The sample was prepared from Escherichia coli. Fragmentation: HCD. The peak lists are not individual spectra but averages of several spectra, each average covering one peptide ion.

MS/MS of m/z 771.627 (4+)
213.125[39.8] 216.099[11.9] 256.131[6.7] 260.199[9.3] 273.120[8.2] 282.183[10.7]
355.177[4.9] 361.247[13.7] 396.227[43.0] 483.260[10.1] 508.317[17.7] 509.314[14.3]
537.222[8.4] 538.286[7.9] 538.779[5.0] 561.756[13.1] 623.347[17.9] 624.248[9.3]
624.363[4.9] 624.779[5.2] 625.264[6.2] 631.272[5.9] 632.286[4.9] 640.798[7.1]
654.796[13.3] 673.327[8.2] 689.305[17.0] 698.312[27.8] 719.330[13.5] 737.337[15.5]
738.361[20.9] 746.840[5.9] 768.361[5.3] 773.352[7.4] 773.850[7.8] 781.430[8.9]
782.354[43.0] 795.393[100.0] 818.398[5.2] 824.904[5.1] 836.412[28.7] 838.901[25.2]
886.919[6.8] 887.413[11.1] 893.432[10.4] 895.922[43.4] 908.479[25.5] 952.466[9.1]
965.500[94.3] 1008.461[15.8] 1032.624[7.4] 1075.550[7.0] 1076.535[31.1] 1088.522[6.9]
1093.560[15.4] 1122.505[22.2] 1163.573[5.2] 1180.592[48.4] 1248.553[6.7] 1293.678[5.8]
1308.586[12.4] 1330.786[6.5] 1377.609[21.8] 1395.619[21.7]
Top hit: FDHHSIVGN[Deamidated]NWSPALNISQGLGDDFTLK (prob. 0.80); or FDHHSIVGNN[Deamidated]WSPALNISQGLGDDFTLK (prob. 0.15)
The fragments leave the site open.
Protein's organism: Escherichia coli
Matched peaks, assuming the first: 260.199 y2, 361.247 y3, 508.317 y4, 623.347 y5, 795.393 y7, 908.479 y8, 965.500 y9, 1093.560 y10, 1180.592 y11, 1293.678 y12, 537.222 b4, 737.337 b6, 836.412 b7, 893.432 b8, 1008.461 b9, 1122.505 b10, 561.756 b10++, 1308.586 b11, 654.796 b11++, 1395.619 b12, 698.312 b12++, 746.840 b13++, 782.354 b14++, 838.901 b15++, 895.922 b16++, 952.466 b17++, 1088.522 b20++, 1075.550 y10-H2O, 1076.535 y10-NH3, 1163.573 y11-NH3, 719.330 b6-H2O, 818.398 b7-H2O, 1377.609 b12-H2O, 689.305 b12-H2O++, 773.352 b14-H2O++, 773.850 b14-NH3++, 886.919 b16-H2O++, 887.413 b16-NH3++, 216.099 internal-SQ, 256.131 internal-SPA, 273.120 internal-SQG, 282.183 internal-PAL, 396.227 internal-PALN, 509.314 internal-PALNI